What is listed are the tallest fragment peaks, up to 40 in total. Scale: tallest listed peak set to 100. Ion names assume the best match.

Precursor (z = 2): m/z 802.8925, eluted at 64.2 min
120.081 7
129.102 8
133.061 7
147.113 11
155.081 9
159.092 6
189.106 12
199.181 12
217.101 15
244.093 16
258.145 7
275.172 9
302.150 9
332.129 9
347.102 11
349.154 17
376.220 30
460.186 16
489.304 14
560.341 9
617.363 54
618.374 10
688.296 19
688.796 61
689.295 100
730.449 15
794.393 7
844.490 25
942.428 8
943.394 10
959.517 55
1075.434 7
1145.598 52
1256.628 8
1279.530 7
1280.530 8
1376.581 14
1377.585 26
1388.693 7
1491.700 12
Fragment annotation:
959.517,y9+
617.363,y6+
1145.598,y10+
376.220,y3+
844.490,y8+
244.093,internal-DQ
460.186,b4+
730.449,y7+
217.101,b2+
489.304,y4+
1491.700,y13+
189.106,a2+
347.102,internal-CDQ
147.113,y1+
332.129,b3+
560.341,y5+
275.172,y2+
1256.628,y11-NH3+
129.102,y1-H2O+
1388.693,y12+
258.145,y2-NH3+
159.092,immonium W
Likeliest peptide: ICDQWDNLGALTQK (confident)
Error: +2.5 ppm | Intensity explained: 54% | Protein match: Alpha-actinin-1 (Actn1, Q7TPR4) | Protein positions: 479-492 | Taxon: Mus musculus | Precursor neutral mass: 1603.770 Da | Stretches of unproven order: none

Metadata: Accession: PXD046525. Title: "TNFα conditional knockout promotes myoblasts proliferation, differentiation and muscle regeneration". Organism: Mus musculus. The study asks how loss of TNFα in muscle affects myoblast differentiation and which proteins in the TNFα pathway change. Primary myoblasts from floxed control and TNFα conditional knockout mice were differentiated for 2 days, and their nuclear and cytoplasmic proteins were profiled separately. Conditions of this sample: material: primary myoblasts; genotype: floxed control (Tnf flox); time: 2 days differentiation; extract: cytoplasmic protein fraction. Cleavage enzyme: trypsin. The instrument in this experiment was Orbitrap Exploris 480; ions were fragmented by HCD.